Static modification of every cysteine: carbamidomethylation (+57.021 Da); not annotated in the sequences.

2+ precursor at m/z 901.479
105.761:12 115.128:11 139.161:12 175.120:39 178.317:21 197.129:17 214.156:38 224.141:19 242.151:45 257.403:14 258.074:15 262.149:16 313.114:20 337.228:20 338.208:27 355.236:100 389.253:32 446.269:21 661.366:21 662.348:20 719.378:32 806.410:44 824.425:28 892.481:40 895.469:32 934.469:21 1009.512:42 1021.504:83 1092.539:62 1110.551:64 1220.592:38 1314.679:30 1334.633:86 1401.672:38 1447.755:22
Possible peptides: {"QLLINQASQSGTGDLTR": "high, 99%"}
Modifications: none
Formula: C74H128N24O28
Bond coverage: 12 of 16
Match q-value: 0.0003
Observed mass: 1800.943 Da
Order taken from the database: Q1-L2, T12-D14, L15-T16
Interpreted peaks: b3 355.236, y13 1334.633, y10 1021.504, y11 1092.539, b2 242.151, y8 806.410, prec-H2O 2+ 892.481, y1 175.120, y12 1220.592, a2 214.156, y3 389.253, y7 719.378, b3-NH3 338.208, y9 934.469, b3-H2O 337.228, y6 662.348, b2-H2O 224.141

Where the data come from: Protease for the digest: trypsin. Spectra were acquired by HCD fragmentation; the instrument was Orbitrap Fusion Lumos.